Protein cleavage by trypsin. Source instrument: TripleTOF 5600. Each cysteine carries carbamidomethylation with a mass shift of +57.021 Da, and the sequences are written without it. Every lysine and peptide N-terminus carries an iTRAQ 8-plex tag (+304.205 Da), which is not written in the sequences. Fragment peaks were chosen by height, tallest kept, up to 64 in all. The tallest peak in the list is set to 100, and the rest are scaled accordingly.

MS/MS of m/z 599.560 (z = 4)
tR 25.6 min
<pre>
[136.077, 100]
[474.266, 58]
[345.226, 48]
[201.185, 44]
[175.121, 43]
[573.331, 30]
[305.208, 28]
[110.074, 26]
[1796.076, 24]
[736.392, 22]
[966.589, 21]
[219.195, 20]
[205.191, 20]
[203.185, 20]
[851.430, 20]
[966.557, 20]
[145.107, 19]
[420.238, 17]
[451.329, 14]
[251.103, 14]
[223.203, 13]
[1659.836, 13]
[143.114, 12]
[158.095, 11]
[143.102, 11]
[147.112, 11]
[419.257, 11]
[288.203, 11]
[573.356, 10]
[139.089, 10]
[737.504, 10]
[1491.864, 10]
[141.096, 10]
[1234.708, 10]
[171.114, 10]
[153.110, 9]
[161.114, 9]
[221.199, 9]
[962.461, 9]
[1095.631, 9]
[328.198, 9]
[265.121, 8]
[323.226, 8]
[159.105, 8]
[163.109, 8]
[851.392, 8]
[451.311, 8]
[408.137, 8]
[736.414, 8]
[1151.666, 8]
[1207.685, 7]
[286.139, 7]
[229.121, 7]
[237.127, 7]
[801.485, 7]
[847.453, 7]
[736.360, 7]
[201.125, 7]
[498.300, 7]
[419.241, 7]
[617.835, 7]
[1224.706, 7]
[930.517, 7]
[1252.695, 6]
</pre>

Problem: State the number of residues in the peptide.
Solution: 15 amino acid residues.

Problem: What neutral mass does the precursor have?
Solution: That works out to 2394.211 Da: (m/z − 1.00728) × 4.

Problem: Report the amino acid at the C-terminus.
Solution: R, arginine.

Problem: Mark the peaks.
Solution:
mz,ion
175.121,y_1
288.203,y_2
345.226,y_3
474.266,y_4
573.331,y_5
736.392,y_6
851.430,y_7
419.257,b_1
966.589,b_3
1151.666,b_5
1252.695,b_6
1659.836,b_9
158.095,y_1-NH3
328.198,y_3-NH3
229.121,y_4-NH3²⁺
962.461,y_8-H2O
1234.708,b_6-H2O
171.114,internal GL
265.121,internal TY
286.139,internal VEG
136.077,Y immonium

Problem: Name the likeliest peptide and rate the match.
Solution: NKDQGTYEDYVEGLR - 0.99